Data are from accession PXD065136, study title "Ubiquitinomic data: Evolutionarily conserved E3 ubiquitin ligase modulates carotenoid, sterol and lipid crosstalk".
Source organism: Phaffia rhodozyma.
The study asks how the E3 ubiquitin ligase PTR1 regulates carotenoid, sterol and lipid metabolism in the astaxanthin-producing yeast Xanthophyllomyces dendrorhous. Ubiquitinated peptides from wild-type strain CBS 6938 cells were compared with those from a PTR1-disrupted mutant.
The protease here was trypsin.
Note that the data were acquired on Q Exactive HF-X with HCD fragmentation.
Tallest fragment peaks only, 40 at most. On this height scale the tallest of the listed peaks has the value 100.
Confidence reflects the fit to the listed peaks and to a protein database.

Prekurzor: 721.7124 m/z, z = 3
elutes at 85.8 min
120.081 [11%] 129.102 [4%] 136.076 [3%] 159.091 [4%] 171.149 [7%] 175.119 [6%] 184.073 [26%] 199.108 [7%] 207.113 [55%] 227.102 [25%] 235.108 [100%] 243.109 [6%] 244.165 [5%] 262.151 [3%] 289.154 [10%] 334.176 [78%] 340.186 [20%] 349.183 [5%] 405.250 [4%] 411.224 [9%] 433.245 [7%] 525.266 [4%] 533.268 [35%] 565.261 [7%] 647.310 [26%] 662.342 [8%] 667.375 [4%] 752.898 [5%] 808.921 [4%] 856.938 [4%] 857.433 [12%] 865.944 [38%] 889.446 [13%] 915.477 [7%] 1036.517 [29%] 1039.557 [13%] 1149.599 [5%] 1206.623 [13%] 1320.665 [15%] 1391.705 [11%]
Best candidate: SFVVPELANGIFK(gg)NPSSSR
Probability correct: 99%
Modifications: a diglycine remnant of ubiquitin on K13
Molecular formula: C96H151N27O30
Calculated monoisotopic mass: 2162.1120 Da
Share of listed intensity explained: 85%
Bond coverage: 15 of 18
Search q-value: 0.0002
Protein: Mitochondrial substrate/solute carrier (A0A0F7SQU8)
Residues: 183-201
Organism: Phaffia rhodozyma
Precursor neutral mass: 2162.115 Da
Order not fixed by the main ion series: S1-F2, P5-E6, P15-S16
Peak annotations:
mz,ion
235.11,b2
334.18,b3
207.11,a2
865.94,y15^2
533.27,y5
1036.52,y8
647.31,y6
227.10,internal PE
340.19,internal PEL
1320.67,y11
889.45,y7
1206.62,y10
857.43,y15-NH3^2
1391.71,y12
120.08,Imm-F
411.22,internal PELA
199.11,internal PE-CO
433.25,b4
915.48,y16^2
175.12,y1
243.11,internal ANG
752.90,y13^2
1149.60,y9
349.18,y3
525.27,internal PELAN
856.94,y15-H2O^2
405.25,a4
262.15,y2